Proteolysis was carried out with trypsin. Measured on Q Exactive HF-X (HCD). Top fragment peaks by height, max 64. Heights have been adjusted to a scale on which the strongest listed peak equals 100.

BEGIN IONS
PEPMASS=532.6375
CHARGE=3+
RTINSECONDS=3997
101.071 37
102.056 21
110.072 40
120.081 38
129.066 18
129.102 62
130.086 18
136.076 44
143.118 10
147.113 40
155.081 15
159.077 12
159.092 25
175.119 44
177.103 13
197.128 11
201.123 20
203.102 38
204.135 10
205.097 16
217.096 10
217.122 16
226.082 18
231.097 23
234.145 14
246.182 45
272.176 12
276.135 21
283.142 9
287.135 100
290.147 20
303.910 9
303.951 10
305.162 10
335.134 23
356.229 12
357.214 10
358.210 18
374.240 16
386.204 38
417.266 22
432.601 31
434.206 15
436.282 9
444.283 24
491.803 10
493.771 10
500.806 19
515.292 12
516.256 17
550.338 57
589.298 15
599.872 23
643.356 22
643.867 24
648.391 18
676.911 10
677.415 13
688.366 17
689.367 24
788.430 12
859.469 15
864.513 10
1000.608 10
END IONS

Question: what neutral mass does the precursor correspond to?
The m/z less the proton mass (1.00728), all multiplied by 3, is 1594.891 Da.

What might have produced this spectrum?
{"ENGPVVETVKVPLSK": 0.99}

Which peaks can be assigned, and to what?
129.102 = y1-H2O, 550.338 = y10 2+, 147.113 = y1, 432.601 = y12 3+, 444.283 = y4, 599.872 = y11 2+, 102.056 = a1, 500.806 = y9 2+, 130.086 = y1-NH3, 226.082 = b2-H2O, 648.391 = y12 2+, 217.122 = y2-NH3, 234.145 = y2, 677.415 = y13 2+ isotope, 272.176 = y5 2+, 491.803 = y9-H2O 2+, 676.911 = y13 2+, 1000.608 = y9, 436.282 = y8 2+